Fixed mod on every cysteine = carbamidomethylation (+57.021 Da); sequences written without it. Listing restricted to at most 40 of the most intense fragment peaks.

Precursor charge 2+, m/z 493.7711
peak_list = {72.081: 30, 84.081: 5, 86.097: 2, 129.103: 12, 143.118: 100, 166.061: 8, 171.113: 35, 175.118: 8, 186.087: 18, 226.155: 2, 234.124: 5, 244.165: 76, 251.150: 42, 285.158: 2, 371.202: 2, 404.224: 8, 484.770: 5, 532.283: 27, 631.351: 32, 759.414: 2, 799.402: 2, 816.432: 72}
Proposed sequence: AVGQVQTQR
Reliability: 0.99
Mods: none; Chemical formula: C40H71N15O14; Calculated mass: 985.5305 Da; Share of listed intensity explained: 69%; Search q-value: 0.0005; From protein: Sodium/alanine symporter (PP_0496, Q88QJ5); Protein positions: 472-480; Protein's organism: Pseudomonas putida; Precursor neutral mass: 985.528 Da
Fragment assignments: 175.118 = y1, 404.224 = y3, 532.283 = y4, 631.351 = y5, 759.414 = y6, 816.432 = y7, 171.113 = b2, 371.202 = y6-H2O²⁺, 799.402 = y7-NH3, 143.118 = a2, 484.770 = prec-H2O²⁺, 186.087 = GQ internal, 285.158 = VGQ internal, 72.081 = imm. V

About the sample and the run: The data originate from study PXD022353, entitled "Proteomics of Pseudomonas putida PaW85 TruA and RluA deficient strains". This sample is of Pseudomonas putida KT2440 origin. Conditions of this sample: strain: PaW85 (KT2440 isogenic); material: whole cells; genotype: rluA deletion; medium: M9 glucose + casamino acids; time: mid-log phase. Digestion protease: trypsin. Data were collected on LTQ Orbitrap XL.